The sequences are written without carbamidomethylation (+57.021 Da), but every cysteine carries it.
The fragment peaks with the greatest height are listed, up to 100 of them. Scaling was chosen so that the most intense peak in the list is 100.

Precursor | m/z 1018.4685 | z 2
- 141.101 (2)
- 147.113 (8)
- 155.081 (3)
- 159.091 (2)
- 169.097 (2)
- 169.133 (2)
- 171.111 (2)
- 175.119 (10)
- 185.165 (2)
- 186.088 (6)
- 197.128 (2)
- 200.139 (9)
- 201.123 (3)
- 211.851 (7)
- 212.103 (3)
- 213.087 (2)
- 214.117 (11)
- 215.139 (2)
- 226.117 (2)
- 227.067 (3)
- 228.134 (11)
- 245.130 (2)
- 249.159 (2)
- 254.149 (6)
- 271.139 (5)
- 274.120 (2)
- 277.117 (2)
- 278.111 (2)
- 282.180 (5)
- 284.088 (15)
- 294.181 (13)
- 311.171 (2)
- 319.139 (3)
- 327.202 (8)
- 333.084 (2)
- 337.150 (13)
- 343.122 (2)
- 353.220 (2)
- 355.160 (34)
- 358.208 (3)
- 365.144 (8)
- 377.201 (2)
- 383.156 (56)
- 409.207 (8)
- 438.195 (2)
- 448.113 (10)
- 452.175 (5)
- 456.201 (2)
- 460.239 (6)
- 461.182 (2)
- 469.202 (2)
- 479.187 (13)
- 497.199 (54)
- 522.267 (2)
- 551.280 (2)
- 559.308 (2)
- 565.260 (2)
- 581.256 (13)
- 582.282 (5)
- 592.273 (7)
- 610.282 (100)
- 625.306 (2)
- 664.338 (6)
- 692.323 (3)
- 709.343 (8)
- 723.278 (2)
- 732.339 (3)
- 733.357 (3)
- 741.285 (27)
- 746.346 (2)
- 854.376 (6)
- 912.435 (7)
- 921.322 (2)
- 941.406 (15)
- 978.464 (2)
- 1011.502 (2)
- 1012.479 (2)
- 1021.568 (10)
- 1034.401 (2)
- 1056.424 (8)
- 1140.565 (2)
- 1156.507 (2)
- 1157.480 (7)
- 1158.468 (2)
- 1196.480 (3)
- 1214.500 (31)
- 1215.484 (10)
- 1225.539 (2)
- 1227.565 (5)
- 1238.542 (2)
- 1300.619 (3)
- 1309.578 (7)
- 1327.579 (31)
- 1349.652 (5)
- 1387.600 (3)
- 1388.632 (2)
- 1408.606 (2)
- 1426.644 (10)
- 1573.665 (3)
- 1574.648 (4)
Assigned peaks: 147.113 = y1, 171.111 = int. LG, 200.139 = int. NL-CO, 201.123 = int. SI, 214.117 = int. VN, 227.067 = b2, 228.134 = int. NL, 271.139 = int. GVN, 274.120 = int. IC, 284.088 = b3, 294.181 = y2, 327.202 = int. VNL, 333.084 = int. CGD, 355.160 = a4, 365.144 = b4-H2O, 383.156 = b4, 409.207 = y3, 448.113 = int. CGDD, 469.202 = a5, 479.187 = b5-H2O, 497.199 = b5, 581.256 = y5, 592.273 = b6-H2O, 610.282 = b6, 692.323 = b7-NH3, 709.343 = b7, 723.278 = y6-H2O, 741.285 = y6, 854.376 = y7, 941.406 = y8, 1056.424 = y9, 1157.480 = y10, 1196.480 = y11-H2O, 1214.500 = y11, 1309.578 = y12-H2O, 1327.579 = y12, 1426.644 = y13
Likeliest peptide: EN(-nh3)GVNLVLGTDSICGDDFK
Estimated probability: 0.70
Precursor neutral mass: 2034.922 Da

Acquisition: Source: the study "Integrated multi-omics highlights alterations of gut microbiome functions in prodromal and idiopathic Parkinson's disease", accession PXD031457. Recorded for this sample: organism: human gut metagenome; material: feces. Enzyme: trypsin. Instrument used: Q Exactive HF.